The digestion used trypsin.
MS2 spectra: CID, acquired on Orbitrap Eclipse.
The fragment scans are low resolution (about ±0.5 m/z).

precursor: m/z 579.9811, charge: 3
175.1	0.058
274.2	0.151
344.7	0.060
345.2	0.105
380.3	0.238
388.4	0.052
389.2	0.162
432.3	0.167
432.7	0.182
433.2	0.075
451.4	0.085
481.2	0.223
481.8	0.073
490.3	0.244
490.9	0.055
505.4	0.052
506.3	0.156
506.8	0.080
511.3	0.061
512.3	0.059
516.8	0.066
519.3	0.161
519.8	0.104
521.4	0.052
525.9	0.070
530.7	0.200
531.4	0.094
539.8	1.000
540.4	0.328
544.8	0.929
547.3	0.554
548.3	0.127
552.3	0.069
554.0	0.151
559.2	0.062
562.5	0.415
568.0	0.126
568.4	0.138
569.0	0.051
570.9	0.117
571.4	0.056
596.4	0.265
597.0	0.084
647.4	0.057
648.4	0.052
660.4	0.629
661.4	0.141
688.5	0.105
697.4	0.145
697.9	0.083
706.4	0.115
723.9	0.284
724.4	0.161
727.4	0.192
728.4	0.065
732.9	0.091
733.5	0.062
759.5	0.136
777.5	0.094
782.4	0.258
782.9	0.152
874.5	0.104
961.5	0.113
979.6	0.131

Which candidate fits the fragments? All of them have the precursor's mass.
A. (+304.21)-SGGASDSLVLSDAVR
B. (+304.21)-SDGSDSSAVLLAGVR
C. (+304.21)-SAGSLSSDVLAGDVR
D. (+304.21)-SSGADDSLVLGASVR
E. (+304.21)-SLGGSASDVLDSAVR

Option E: (+304.21)-SLGGSASDVLDSAVR. Matched fragment ions of the b and y series: 9 for A, 5 for B, 4 for C, 4 for D and 17 for E.

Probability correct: 0.99
What each peak is: 175.1 (y1+) | 274.2 (y2+) | 345.2 (y3+) | 380.3 (y7++) | 432.3 (y4+) | 432.7 (b7++) | 481.2 (y9++ or b8-H2O++) | 490.3 (b8++) | 505.4 (b2+) | 516.8 (y10++) | 539.8 (b9++) | 547.3 (y5+) | 548.3 (y5+ M+1) | 562.5 (b3+) | 596.4 (b10++) | 660.4 (y6+) | 661.4 (y6+ M+1) | 697.4 (b12++) | 706.4 (b5+) | 723.9 (b13-H2O++) | 732.9 (b13++) | 759.5 (y7+ or b6-H2O+) | 777.5 (b6+) | 782.4 (b14++) | 874.5 (y8+) | 961.5 (y9+) | 979.6 (b8+)